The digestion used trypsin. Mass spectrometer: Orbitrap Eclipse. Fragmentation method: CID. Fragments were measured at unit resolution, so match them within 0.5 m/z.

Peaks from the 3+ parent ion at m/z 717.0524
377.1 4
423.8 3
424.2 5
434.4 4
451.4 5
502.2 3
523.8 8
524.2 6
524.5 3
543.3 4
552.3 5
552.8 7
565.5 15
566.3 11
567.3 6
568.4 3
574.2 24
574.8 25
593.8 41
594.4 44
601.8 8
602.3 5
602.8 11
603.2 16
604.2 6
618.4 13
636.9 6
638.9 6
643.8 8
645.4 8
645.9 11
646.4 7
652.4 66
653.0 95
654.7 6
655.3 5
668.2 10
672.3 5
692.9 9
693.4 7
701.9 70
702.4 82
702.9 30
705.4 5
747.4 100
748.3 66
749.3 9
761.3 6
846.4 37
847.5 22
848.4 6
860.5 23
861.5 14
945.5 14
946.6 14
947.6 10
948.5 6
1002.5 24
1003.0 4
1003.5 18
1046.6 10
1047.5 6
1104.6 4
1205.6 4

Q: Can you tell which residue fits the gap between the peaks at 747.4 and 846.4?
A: Spacing 99.0 -> valine (V), residue mass 99.1.

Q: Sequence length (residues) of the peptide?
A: A total of 16 residues.

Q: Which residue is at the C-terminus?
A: Arginine, R.

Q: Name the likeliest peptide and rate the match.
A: [TMTpro]-LDLDVWTGVVPSWMAR, high, 99%

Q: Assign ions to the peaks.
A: 377.1 (y3); 423.8 (y7^2); 523.8 (b6^2); 543.3 (y10-H2O^2); 552.3 (y10^2); 593.8 (b8-H2O^2); 603.2 (b8^2); 618.4 (a3); 645.4 (y11^2); 652.4 (b9^2); 692.9 (b10-H2O^2); 702.4 (b10^2); 747.4 (y6); 761.3 (b4); 846.4 (y7); 847.5 (y7 iso1); 860.5 (b5); 861.5 (b5 iso1); 945.5 (y8); 1002.5 (y9); 1046.6 (b6); 1047.5 (b6 iso1)

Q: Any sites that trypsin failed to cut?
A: None were missed.

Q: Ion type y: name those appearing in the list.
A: y3, y6, y7, y8, y9, y10 and y11.

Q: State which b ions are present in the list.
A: b4, b5, b6, b8, b9 and b10.

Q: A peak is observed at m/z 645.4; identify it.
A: The ion y11^2 gives the peak at m/z 645.4; it corresponds to the last 11 residues (WTGVVPSWMAR), charge 2+.